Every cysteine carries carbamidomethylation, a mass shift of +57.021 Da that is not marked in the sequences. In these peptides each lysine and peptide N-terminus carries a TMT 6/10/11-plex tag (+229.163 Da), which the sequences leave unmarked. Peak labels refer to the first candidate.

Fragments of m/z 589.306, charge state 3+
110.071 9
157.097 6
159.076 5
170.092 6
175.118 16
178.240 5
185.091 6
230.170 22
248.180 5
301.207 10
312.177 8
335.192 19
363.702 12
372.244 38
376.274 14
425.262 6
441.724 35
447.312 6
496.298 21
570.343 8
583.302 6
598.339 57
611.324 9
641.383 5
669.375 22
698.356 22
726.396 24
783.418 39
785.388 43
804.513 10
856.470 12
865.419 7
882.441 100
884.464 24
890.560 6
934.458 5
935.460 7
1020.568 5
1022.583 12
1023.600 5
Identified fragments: 175.118 is y1 +R, 312.177 is y2 +H, 425.262 is y3 +I, 496.298 is y4 +A, 611.324 is y5 +D, 698.356 is y6 +S, 785.388 is y7 +S, 882.441 is y8 +P, 441.724 is y8(2+), 301.207 is b1 +A, 372.244 is b2 +A, 598.339 is b4 +PE, 669.375 is b5 +A, 726.396 is b6 +G, 783.418 is b7 +G, 884.464 is b8 +T, 865.419 is y8-17, 570.343 is a4, 641.383 is a5, 856.470 is a8, 583.302 is parent-18(3+), 157.097 is int PS-28, 159.076 is int GT, 185.091 is int PS, 110.071 is H immonium, 230.170 is intact tag
Hits:
1. AAPEAGGTPSSDAIHR (prob. 99%)
PTMs: only the fixed ones
Elemental formula: C71[13C]4H121N22[15N]O26
Theoretical neutral mass: 1764.8958 Da
Intensity explained: 83%
Bond coverage: 14 of 15
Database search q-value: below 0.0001
Source protein: Coronin (CORO1A, A0ABI7ZW80)
Residues: 430-445
Protein's organism: Felis catus

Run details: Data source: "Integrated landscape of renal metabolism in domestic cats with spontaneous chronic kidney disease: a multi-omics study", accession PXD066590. The biological source of the sample is Felis catus. Sample conditions: material: kidney cortex. Proteolytic enzyme: trypsin. Measurements were performed with Orbitrap Fusion Lumos as the instrument.